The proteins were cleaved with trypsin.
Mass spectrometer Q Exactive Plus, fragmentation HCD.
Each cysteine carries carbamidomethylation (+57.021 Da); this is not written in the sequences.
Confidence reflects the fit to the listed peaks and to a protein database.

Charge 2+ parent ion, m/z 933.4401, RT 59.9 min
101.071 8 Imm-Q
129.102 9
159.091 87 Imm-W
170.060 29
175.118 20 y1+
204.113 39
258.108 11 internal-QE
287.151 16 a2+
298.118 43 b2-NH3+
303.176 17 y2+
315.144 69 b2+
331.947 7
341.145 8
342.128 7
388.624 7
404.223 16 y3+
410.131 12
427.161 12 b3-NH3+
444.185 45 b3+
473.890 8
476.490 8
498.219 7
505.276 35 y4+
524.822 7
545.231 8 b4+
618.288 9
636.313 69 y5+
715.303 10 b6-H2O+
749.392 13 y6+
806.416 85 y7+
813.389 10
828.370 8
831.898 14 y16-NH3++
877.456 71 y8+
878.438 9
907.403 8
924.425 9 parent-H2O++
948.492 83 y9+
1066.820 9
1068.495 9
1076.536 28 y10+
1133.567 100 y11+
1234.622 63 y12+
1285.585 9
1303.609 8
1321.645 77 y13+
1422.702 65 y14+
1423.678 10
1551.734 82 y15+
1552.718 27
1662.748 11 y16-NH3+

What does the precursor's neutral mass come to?
With 1.00728 as the proton mass, (m/z − 1.00728) × 2 = 1864.866 Da.

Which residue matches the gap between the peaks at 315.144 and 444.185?
They sit 129.041 apart, and that matches glutamate (E) (residue mass 129.043).

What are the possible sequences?
#1 WQETSTGQAAGIMTTQR	99%

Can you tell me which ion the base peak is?
It is y11+ at m/z 1133.567: the last 11 residues (GQAAGIMTTQR), charge 1+.

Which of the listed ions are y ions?
y1, y2, y3, y4, y5, y6, y7, y8, y9, y10, y11, y12, y13, y14 and y15.

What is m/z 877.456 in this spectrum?
That's y8+ at m/z 877.456, in other words the last 8 residues (AGIMTTQR), charge 1+.

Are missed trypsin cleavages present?
Zero.